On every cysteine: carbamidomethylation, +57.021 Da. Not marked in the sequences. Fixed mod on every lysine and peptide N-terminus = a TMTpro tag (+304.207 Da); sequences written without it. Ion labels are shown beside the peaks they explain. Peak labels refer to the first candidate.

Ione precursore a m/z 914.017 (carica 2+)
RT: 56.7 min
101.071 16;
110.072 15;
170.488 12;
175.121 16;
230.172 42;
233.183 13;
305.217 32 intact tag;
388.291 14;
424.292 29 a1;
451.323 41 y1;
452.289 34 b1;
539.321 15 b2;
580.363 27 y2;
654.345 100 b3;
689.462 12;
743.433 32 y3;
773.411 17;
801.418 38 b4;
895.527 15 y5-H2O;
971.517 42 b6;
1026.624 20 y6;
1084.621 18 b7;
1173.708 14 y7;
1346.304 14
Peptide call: FSDFLGLYEK, 0.99
Mods: only the fixed ones | Monoisotopic mass: 1826.0111 Da | Share of listed intensity explained: 73% | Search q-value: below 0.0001 | Species: Mus musculus | Measured neutral mass: 1826.019 Da

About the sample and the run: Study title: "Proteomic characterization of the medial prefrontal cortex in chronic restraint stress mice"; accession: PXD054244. The sample material stems from Mus musculus. Conditions of this sample: material: medial prefrontal cortex. The proteins had been digested by trypsin. Instrument: Orbitrap Fusion Lumos.